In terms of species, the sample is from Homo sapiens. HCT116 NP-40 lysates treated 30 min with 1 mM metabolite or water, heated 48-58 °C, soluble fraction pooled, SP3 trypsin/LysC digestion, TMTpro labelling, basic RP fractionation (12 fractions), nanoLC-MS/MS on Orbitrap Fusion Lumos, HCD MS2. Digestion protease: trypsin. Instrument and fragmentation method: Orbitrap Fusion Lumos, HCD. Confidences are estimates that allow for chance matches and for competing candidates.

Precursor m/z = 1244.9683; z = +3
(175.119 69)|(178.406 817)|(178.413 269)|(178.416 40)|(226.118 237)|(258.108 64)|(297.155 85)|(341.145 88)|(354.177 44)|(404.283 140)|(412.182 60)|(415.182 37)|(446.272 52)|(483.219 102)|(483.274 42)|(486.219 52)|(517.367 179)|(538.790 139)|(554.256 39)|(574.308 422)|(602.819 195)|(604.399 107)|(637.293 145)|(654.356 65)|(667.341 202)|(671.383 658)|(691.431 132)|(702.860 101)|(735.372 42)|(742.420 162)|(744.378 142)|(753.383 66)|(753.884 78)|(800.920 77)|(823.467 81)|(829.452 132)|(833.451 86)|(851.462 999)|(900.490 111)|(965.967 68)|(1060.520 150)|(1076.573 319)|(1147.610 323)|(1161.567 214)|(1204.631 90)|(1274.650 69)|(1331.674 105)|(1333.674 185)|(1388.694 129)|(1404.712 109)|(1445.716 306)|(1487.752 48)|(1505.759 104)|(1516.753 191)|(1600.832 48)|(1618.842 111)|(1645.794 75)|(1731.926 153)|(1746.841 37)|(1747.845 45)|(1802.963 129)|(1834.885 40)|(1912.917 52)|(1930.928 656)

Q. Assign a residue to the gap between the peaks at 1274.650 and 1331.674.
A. The two peaks differ by 57.024; this matches glycine (G), residue mass 57.021.

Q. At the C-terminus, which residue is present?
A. Arginine, i.e. R.

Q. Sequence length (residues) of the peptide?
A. 35 residues in total.

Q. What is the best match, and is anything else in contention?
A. [TMTpro]-VLSSC[Carbamidomethyl]PQAGEATLLAPSTEAGGGLTC[Carbamidomethyl]ASAPQGTLR
Probability: 0.99

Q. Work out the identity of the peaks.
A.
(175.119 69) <y1>|(178.406 817) <unknown>|(178.413 269) <unknown>|(178.416 40) <unknown>|(226.118 237) <PQ internal>|(258.108 64) <AGE internal>|(297.155 85) <PQA internal>|(341.145 88) <unknown>|(354.177 44) <PQAG internal>|(404.283 140) <b1>|(412.182 60) <unknown>|(415.182 37) <PSTE internal>|(446.272 52) <y4>|(483.219 102) <PQAGE internal>|(483.274 42) <unknown>|(486.219 52) <PSTEA internal>|(517.367 179) <b2>|(538.790 139) <unknown>|(554.256 39) <PQAGEA internal>|(574.308 422) <unknown>|(602.819 195) <unknown>|(604.399 107) <b3>|(637.293 145) <unknown>|(654.356 65) <y6-NH3>|(667.341 202) <unknown>|(671.383 658) <y6>|(691.431 132) <b4>|(702.860 101) <unknown>|(735.372 42) <unknown>|(742.420 162) <y7>|(744.378 142) <unknown>|(753.383 66) <unknown>|(753.884 78) <unknown>|(800.920 77) <unknown>|(823.467 81) <a5>|(829.452 132) <y8>|(833.451 86) <b5-H2O>|(851.462 999) <b5>|(900.490 111) <y9>|(965.967 68) <y20++>|(1060.520 150) <y10>|(1076.573 319) <b7>|(1147.610 323) <b8>|(1161.567 214) <y11>|(1204.631 90) <b9>|(1274.650 69) <y12>|(1331.674 105) <y13>|(1333.674 185) <b10>|(1388.694 129) <y14>|(1404.712 109) <b11>|(1445.716 306) <y15>|(1487.752 48) <b12-H2O>|(1505.759 104) <b12>|(1516.753 191) <y16>|(1600.832 48) <b13-H2O>|(1618.842 111) <b13>|(1645.794 75) <y17>|(1731.926 153) <b14>|(1746.841 37) <y18>|(1747.845 45) <y18 isotope>|(1802.963 129) <b15>|(1834.885 40) <unknown>|(1912.917 52) <y20-H2O>|(1930.928 656) <y20>

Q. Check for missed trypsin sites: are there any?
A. None.

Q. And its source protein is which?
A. DNA-directed RNA polymerase I subunit RPA34 (POLR1G, O15446), residues 82 to 116.